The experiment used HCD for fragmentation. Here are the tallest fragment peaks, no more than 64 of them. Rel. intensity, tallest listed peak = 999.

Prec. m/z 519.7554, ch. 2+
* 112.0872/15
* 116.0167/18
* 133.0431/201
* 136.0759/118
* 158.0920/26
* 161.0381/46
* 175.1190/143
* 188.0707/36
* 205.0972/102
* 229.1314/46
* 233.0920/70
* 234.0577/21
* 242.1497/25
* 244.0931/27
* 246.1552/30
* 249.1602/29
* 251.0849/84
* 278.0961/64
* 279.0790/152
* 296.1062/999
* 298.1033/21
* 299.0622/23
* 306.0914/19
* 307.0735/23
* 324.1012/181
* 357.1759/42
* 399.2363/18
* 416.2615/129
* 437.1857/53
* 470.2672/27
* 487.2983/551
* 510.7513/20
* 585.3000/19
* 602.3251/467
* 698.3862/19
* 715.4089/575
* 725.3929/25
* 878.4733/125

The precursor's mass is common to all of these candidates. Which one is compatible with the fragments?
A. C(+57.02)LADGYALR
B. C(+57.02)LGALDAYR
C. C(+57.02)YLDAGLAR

The answer is C(+57.02)YLDAGLAR, option C. The b and y ion matches total 2 for A, 2 for B and 9 for C.

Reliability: 99%
Fragment matches: 112.0872 = immonium R-NH3; 133.0431 = a1; 136.0759 = immonium Y; 158.0920 = y1-NH3; 175.1190 = y1; 229.1314 = y2-NH3; 242.1497 = int. AGL; 244.0931 = int. DAG; 246.1552 = y2; 296.1062 = a2; 306.0914 = b2-H2O; 324.1012 = b2; 357.1759 = int. LDAG; 399.2363 = y4-NH3; 416.2615 = y4; 437.1857 = b3; 470.2672 = y5-NH3; 487.2983 = y5; 510.7513 = precursor-H2O^2; 585.3000 = y6-NH3; 602.3251 = y6; 698.3862 = y7-NH3; 715.4089 = y7; 878.4733 = y8